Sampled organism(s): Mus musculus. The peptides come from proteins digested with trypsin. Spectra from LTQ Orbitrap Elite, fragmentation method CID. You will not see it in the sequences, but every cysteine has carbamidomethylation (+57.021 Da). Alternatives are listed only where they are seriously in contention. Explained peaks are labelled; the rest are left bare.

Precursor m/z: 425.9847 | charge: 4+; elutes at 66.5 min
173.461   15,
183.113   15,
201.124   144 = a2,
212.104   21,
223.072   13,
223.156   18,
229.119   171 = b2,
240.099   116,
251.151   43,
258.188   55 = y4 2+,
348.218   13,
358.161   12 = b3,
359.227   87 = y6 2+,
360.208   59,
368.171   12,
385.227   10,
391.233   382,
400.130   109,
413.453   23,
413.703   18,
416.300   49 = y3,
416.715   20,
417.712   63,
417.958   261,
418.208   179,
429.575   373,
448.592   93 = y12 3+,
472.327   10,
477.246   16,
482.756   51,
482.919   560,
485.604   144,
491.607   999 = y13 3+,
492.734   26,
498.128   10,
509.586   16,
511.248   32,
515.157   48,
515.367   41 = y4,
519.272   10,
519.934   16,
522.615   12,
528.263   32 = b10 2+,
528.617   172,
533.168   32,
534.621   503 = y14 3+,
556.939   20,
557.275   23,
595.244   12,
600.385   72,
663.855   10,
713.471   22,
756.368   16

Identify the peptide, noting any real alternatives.
VEEAGRQVDAMVLRK, probability 0.99

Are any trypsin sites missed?
The sequence shows 2: after R6 and R14.

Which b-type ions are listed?
b2, b3 and b10.